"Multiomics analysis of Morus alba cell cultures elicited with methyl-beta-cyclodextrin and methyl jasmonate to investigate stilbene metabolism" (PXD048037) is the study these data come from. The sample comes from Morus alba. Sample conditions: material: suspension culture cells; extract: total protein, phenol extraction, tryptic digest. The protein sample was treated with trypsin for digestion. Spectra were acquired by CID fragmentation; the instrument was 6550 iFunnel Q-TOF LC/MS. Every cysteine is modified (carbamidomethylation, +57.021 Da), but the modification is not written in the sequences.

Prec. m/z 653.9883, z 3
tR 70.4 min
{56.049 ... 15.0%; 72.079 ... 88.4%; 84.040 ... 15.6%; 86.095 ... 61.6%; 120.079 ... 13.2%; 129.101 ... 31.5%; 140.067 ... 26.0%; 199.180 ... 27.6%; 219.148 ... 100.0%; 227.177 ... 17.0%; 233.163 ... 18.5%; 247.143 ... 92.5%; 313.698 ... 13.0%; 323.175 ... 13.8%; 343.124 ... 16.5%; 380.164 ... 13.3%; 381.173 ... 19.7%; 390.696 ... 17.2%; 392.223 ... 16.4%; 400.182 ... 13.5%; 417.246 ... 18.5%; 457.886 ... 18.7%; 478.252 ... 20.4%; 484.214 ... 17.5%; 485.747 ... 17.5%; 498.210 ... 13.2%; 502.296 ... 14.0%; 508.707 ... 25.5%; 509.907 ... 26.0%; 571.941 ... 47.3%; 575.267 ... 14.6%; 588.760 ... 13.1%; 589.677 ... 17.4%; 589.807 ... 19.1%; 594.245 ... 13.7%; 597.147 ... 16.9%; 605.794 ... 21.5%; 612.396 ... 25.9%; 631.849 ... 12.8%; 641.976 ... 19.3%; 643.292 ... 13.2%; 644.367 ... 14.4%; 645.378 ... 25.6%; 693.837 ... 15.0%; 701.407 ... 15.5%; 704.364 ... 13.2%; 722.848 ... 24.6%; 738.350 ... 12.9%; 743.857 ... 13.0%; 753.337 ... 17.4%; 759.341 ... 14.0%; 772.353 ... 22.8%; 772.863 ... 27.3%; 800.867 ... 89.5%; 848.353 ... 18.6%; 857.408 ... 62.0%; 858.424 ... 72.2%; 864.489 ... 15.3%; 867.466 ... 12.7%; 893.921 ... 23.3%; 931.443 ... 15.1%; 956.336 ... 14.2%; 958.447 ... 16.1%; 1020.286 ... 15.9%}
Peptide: VFLGGDSAGANIVHNMAMR (0.90)
Chemical formula: C83H134N26O25S2
Precursor error: -1.2 ppm
Matched intensity: 43%
Bond coverage: 6 of 18
Protein: Putative carboxylesterase 2 (L484_000582, W9T229)
Stretches of unproven order: V1-F2, D6-I12, H14-R19
Peak annotations:
72.079  immonium V
86.095  immonium L/I
120.079  immonium F
219.148  a2
247.143  b2
417.246  b4
571.941  y17^3+
743.857  y14^2+
759.341  y6
772.353  y15^2+
800.867  y16^2+
857.408  y17^2+
858.424  y7